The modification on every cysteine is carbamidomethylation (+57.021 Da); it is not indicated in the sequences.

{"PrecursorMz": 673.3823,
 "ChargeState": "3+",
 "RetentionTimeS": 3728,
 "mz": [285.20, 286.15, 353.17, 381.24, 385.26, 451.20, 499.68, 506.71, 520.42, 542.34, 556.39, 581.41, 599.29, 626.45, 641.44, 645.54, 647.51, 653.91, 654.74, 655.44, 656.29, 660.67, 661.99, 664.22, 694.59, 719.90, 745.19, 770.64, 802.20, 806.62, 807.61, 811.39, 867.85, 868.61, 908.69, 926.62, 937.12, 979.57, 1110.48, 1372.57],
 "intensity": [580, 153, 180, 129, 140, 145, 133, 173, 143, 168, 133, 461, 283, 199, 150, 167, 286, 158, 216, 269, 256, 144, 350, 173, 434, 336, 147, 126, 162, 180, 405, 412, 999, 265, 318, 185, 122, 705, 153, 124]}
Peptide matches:
* FHLIDGDKIATLISSFLK: almost certain
Elemental formula: C95H152N22O26 | Theoretical neutral mass: 2017.1248 Da | Cleavages seen: 10 of 17 | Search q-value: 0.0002 | Organism: Rattus norvegicus | Precursor neutral mass: 2017.125 Da | Residues the ladder does not order: F1-H2, I4-D5, G6-K8, F16-K18
Annotated peaks:
285.20: b2
520.42: b9(2+)
581.41: y5
626.45: b5
653.91: b12-18(2+)
655.44: a6
694.59: y6
719.90: b13(2+)
802.20: y15-18(2+)
806.62: b15(2+)
807.61: y7
811.39: y15(2+)
867.85: y16(2+)
908.69: y8
926.62: b8
979.57: y9

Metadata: Sample organism: Rattus norvegicus. The study tests whether topical eye drops of DHED, a retina-targeted prodrug of 17β-estradiol, protect visual function and the retinal proteome after optic nerve crush in ovariectomized middle-aged female Brown Norway rats. Retinas from crushed and contralateral eyes of sham-operated rats, crushed eyes of ovariectomized rats given DHED or vehicle, and retinas of young intact females as a reference were analysed by label-free shotgun proteomics. Peptides were produced with trypsin as the protease. Which instrument? LTQ Orbitrap Velos. Fragment m/z values are accurate only to about 0.5.